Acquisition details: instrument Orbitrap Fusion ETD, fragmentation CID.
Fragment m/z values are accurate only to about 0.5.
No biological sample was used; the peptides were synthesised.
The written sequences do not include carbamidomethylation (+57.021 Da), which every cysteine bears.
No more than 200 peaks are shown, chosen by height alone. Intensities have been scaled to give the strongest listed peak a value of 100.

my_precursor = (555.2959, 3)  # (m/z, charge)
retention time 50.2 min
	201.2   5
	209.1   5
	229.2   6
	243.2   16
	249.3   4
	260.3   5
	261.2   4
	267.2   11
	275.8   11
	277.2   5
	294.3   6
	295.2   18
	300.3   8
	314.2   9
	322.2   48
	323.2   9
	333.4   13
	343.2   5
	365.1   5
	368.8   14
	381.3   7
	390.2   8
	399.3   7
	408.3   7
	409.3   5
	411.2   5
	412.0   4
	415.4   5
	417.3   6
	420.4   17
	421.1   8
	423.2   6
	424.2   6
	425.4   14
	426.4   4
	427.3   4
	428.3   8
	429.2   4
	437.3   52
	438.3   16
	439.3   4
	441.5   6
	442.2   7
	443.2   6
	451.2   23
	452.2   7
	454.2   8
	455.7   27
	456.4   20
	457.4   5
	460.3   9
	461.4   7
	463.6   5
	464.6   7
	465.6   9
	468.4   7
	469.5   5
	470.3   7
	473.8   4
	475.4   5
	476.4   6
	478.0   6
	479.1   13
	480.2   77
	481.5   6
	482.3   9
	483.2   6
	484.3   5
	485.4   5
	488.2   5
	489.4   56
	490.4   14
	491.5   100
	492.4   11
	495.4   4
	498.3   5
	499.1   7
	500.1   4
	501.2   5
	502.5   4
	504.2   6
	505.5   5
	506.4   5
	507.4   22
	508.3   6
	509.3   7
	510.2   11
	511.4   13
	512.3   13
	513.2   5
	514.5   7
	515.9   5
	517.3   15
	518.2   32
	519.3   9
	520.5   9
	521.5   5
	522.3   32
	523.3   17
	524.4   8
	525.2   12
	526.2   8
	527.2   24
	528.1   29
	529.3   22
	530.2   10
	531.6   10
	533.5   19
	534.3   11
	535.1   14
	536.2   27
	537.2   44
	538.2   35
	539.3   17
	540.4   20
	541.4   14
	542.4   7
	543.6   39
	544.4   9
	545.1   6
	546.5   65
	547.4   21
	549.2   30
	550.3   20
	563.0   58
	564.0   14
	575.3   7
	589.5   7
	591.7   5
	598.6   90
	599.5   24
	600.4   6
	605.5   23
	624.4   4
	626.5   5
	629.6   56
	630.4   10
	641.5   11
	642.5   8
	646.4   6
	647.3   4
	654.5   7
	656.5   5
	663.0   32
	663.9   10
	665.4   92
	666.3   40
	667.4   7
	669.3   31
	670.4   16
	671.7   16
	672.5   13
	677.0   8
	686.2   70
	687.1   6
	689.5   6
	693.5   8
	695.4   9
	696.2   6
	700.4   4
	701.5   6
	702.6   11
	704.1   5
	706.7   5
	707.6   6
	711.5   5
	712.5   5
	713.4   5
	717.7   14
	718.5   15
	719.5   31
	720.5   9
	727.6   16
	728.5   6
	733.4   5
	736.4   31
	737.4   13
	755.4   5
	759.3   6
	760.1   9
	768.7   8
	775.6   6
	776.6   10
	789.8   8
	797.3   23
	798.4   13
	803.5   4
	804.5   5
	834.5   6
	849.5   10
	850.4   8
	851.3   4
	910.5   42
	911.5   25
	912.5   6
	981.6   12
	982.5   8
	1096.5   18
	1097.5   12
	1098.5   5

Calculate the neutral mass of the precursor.
Mass (neutral) 1662.866 Da, computed as (m/z − 1.00728) × 3.

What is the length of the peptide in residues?
It has 14 residues.

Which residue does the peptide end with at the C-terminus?
That is arginine (R).

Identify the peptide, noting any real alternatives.
EPLEAFKLADLDFR
Confidence: high

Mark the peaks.
m/z 322.2: y2 +FR
m/z 437.3: y3 +D
m/z 665.4: y5 +DL
m/z 736.4: y6 +A
m/z 849.5: y7 +L
m/z 425.4: y7²⁺
m/z 489.4: y8²⁺ +K
m/z 563.0: y9²⁺ +F
m/z 598.6: y10²⁺ +A
m/z 663.0: y11²⁺ +E
m/z 719.5: y12²⁺ +L
m/z 480.2: y12³⁺
m/z 540.4: b5
m/z 451.2: b4-H2O
m/z 522.3: b5-H2O
m/z 669.3: b6-H2O
m/z 491.5: b9-H2O²⁺
m/z 438.3: y3 M+1
m/z 452.2: b4-H2O M+1
m/z 666.3: y5 M+1
m/z 670.4: b6-H2O M+1
m/z 737.4: y6 M+1

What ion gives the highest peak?
Peak m/z 491.5 -> b9-H2O²⁺: the first 9 residues (EPLEAFKLA), charge 2+ after loss of water.

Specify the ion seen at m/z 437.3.
Ion y3 is the peak at m/z 437.3: the last 3 residues (DFR), charge 1+.

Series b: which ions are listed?
b5.

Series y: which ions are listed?
y2, y3, y5, y6, y7, y8, y9, y10, y11 and y12.